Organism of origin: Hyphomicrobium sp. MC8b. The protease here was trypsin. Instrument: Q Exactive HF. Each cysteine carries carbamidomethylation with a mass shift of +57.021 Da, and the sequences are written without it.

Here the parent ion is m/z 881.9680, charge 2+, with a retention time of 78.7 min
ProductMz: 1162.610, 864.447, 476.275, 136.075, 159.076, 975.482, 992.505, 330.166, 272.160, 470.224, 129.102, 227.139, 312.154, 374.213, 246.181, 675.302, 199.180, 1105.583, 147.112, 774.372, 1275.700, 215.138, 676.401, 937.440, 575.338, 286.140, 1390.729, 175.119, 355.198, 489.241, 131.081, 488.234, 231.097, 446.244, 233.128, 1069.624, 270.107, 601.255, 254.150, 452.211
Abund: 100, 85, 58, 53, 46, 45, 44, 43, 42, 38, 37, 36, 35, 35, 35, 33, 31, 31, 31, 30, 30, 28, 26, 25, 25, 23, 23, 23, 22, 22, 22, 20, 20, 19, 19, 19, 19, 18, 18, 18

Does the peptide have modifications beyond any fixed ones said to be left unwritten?
Negative.

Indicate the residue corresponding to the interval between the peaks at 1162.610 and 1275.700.
Gap of 113.090 observed, consistent with residue mass 113.084 for leucine or isoleucine (L/I).

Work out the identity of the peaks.
- y1 +K, 147.112
- y2 +V, 246.181
- y4 +TE, 476.275
- y5 +V, 575.338
- y8 +GMT, 864.447
- y9 +Q, 992.505
- y10 +L, 1105.583
- y11 +G, 1162.610
- y12 +L, 1275.700
- y13 +D, 1390.729
- b2 +SA, 159.076
- b3 +L, 272.160
- b5 +TD, 488.234
- y1-H2O, 129.102
- y9-NH3, 975.482
- b3-H2O, 254.150
- b4-H2O, 355.198
- b5-H2O, 470.224
- a2, 131.081
- internal LT, 215.138
- internal TE, 231.097
- internal DLG, 286.140
- internal LTD-H2O, 312.154
- internal LTD, 330.166

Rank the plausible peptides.
SALTDLGLQGMTVTEVK (99%)